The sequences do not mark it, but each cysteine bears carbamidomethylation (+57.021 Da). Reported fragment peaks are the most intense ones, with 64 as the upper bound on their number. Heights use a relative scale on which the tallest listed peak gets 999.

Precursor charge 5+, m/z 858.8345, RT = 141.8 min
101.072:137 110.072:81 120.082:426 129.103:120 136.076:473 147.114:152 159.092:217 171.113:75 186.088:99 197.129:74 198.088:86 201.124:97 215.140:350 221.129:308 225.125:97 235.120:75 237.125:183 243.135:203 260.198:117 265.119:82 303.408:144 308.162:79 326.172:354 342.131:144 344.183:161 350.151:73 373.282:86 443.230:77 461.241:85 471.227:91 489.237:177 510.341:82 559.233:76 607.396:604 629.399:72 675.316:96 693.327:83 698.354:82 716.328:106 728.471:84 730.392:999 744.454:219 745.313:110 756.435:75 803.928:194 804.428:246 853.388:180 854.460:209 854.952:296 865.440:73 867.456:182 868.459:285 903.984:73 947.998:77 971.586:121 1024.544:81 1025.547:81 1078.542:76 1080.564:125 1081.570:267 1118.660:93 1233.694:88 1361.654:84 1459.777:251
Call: ELTYWDTGLDYSLLHYIGQQSVTFPEDFNIHPHLLK [90%]
Modified residues: none | Precursor error: +5.9 ppm | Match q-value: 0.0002 | Protein match: Probable 2-oxoadipate dehydrogenase complex component E1 homolog (Oadh, Q9VA02) | Residues: 519-554 | Organism: Drosophila melanogaster
Fragment matches:
101.072 137 immonium Q
110.072 81 immonium H
120.082 426 immonium F
129.103 120 y1-H2O+
136.076 473 immonium Y
147.114 152 y1+
159.092 217 immonium W
171.113 75 internal GL
186.088 99 internal GQ
197.129 74 none
198.088 86 none
201.124 97 internal SL
215.140 350 a2+
221.129 308 none
225.125 97 b2-H2O+
235.120 75 internal HP
237.125 183 internal TY-CO
243.135 203 b2+
260.198 117 y2+
265.119 82 internal TY
303.408 144 none
308.162 79 none
326.172 354 b3-H2O+
342.131 144 internal PED
344.183 161 b3+
350.151 73 internal YW
373.282 86 y3+
443.230 77 internal QQSV
461.241 85 none
471.227 91 none
489.237 177 b4-H2O+
510.341 82 y4+
559.233 76 none
607.396 604 y5+
629.399 72 none
675.316 96 b5-H2O+
693.327 83 b5+
698.354 82 none
716.328 106 internal PEDFNI
728.471 84 none
730.392 999 y12++
744.454 219 y6+
745.313 110 none
756.435 75 none
803.928 194 y13++
804.428 246 y13++ isotope
853.388 180 none
854.460 209 none
854.952 296 none
865.440 73 none
867.456 182 none
868.459 285 none
903.984 73 y15++
947.998 77 none
971.586 121 y8+
1024.544 81 none
1025.547 81 none
1078.542 76 none
1080.564 125 none
1081.570 267 none
1118.660 93 y9+
1233.694 88 none
1361.654 84 none
1459.777 251 y12+

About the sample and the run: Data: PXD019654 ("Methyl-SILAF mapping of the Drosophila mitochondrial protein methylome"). Origin (species): Drosophila melanogaster. Protein digestion was performed with trypsin. Peptides were fragmented with HCD.